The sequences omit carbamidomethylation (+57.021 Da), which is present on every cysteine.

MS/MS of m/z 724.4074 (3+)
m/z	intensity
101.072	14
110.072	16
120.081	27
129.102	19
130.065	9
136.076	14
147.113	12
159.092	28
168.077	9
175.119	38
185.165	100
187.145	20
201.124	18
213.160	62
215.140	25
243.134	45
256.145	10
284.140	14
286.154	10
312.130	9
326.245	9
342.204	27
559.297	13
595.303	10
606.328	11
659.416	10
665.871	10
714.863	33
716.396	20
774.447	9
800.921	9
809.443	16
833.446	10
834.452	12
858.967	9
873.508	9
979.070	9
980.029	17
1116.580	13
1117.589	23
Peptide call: LVLEVWTLTNEVDDLKKR
Estimated probability: 0.99
Precursor mass error: +0.3 ppm | Bonds covered: 10 of 17 | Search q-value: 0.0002 | From protein: Leucine-rich repeat-containing protein DDB_G0290503 isoform X1 (LOC106569441, A0ABM3CUI0) | Precursor neutral mass: 2170.200 Da | Residues whose order the peaks leave open: L1-V2, L8-E11, D14-K17
Annotation:
101.072	14	?
110.072	16	?
120.081	27	?
129.102	19	?
130.065	9	?
136.076	14	?
147.113	12	?
159.092	28	Imm-W
168.077	9	?
175.119	38	y_1
185.165	100	a_2
187.145	20	internal TL-CO
201.124	18	?
213.160	62	b_2
215.140	25	internal TL
243.134	45	internal LE
256.145	10	?
284.140	14	?
286.154	10	internal VW
312.130	9	?
326.245	9	b_3
342.204	27	internal VLE
559.297	13	?
595.303	10	?
606.328	11	?
659.416	10	y_5
665.871	10	y_11++
714.863	33	?
716.396	20	y_12++
774.447	9	y_6
800.921	9	y_13-NH3++
809.443	16	y_13++
833.446	10	?
834.452	12	?
858.967	9	y_14++
873.508	9	y_7
979.070	9	?
980.029	17	y_16++
1116.580	13	?
1117.589	23	?

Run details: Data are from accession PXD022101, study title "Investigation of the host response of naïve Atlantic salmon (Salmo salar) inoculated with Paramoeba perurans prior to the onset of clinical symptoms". The sample is from Salmo salar. The sample: material: blood serum. Cleaved with trypsin. The instrument in this experiment was Q Exactive; ions were fragmented by HCD.